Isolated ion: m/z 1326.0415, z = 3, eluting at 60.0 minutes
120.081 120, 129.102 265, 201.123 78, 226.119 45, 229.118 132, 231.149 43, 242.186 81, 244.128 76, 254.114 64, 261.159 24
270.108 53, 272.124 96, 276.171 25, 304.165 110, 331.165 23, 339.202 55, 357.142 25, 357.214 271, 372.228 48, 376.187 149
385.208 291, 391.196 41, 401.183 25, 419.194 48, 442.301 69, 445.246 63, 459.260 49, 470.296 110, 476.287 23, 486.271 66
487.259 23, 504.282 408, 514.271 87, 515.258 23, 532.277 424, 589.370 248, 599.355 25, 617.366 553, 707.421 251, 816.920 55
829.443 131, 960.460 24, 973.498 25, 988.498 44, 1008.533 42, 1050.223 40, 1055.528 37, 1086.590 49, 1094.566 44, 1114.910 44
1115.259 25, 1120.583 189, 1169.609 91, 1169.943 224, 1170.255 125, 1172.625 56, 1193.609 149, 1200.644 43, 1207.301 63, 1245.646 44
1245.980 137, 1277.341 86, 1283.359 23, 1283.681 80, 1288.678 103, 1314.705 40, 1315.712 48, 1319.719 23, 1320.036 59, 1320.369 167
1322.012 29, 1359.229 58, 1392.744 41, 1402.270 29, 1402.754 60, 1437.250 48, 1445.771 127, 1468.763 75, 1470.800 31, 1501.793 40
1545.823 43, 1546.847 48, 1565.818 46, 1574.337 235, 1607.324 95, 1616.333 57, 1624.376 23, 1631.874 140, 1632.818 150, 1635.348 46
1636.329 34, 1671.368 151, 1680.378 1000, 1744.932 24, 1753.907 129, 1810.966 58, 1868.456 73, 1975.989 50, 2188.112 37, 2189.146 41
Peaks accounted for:
707.421	y5
1008.533	y7 +WD
1193.609	y9 +GQ
1468.763	y11 +FK
1975.989	y15
988.498	y15^2
2188.112	y17 +LV
1094.566	y17^2
1200.644	y19^2 +LV
1402.270	y23^2
1445.771	y24^2 +S
1545.823	y26^2 +SI
1574.337	y27^2 +G
1631.874	y28^2 +D
1680.378	y29^2 +P
1753.907	y30^2 +F
1207.301	y31^3 +L
1245.646	y32^3 +D
242.186	b2 +IK
357.214	b3 +D
470.296	b4 +L
617.366	b5 +F
829.443	b7 +PD
973.498	b9 +GS
487.259	b9^2
1086.590	b10 +I
1635.348	b29^2
129.102	y1-18
1437.250	y24-17^2
1565.818	y27-17^2
1671.368	y29-18^2
339.202	b3-18
599.355	b5-18
442.301	a4
589.370	a5
1320.036	precursor-18^3
1320.369	precursor-17^3
201.123	internal-SI
229.118	internal-DL
244.128	internal-KD
261.159	internal-LF
270.108	internal-PDG
276.171	internal-FK
357.142	internal-PDGS
376.187	internal-DLF
504.282	internal-KDLF
120.081	F immonium
1245.980	y32^3 iso1
Candidate: IKDLFPDGSISSSTKLVLVNMVYFKGQWDREFKK
How sure: almost certain
Modifications: none; Formula: C184H287N45O51S; Precursor error: +1.5 ppm; Share of listed intensity explained: 62%; Bond coverage: 17 of 33; From protein: Serpin B13 (SERPINB13, Q9UIV8); Location: 160-193; Protein's organism: Homo sapiens; Stretches of unproven order: I1-K2, S12-K15, L16-V17, L18-V19, N20-Y23, F24-K25, G26-Q27, W28-D29, R30-K34

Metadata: Source species: Homo sapiens. The proteins had been digested by trypsin. Fragmentation technique: HCD.